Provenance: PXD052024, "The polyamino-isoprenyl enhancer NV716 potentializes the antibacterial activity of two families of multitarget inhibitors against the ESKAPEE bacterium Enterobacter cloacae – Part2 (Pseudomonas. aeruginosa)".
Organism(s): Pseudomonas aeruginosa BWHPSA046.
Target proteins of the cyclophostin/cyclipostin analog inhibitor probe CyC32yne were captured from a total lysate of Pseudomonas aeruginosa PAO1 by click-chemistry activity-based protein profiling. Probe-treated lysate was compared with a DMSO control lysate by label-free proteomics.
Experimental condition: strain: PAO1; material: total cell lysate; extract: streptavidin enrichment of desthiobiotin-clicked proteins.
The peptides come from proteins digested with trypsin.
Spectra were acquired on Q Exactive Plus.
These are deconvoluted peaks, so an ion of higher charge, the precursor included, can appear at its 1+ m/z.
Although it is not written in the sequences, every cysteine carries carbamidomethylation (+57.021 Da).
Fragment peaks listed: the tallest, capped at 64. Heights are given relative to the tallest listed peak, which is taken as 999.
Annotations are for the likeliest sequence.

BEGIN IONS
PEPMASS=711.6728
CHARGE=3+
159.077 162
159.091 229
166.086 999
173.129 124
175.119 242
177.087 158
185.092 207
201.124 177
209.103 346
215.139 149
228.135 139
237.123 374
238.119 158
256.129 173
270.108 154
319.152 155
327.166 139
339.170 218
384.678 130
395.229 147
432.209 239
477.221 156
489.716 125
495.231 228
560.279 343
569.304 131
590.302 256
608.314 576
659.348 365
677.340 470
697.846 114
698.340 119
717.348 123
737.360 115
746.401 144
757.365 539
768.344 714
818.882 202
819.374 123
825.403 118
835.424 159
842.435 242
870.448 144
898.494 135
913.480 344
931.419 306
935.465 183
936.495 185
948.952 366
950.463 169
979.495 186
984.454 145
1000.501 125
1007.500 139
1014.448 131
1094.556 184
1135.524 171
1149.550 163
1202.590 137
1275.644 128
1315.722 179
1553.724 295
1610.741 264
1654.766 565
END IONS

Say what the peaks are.
166.086 is y1 +F, 237.123 is y2 +A, 717.348 is y6, 913.480 is y8 +PV, 1000.501 is y9 +S, 1202.590 is y11 +TT, 209.103 is b2 +HA, 495.231 is b5 +QGT, 608.314 is b6 +I, 768.344 is b7 +C, 384.678 is b7++, 931.419 is b8 +Y, 1553.724 is b14, 1654.766 is b15 +T, 948.952 is b17++ +IE, 984.454 is b18++ +A, 319.152 is b3-H2O, 477.221 is b5-H2O, 590.302 is b6-H2O, 1014.448 is b9-H2O, 818.882 is b15-H2O++, 819.374 is b15-NH3++, 159.077 is int. GT, 185.092 is int. SP, 215.139 is int. TI

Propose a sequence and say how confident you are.
HAQGTICYTTSPVHTIEAF
Conf.: 99%
Alternatives: -

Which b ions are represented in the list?
b2, b5, b6, b7, b8, b14, b15, b17 and b18.

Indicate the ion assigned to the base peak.
The signal at m/z 166.086 corresponds to y1, namely the last residue (F), charge 1+.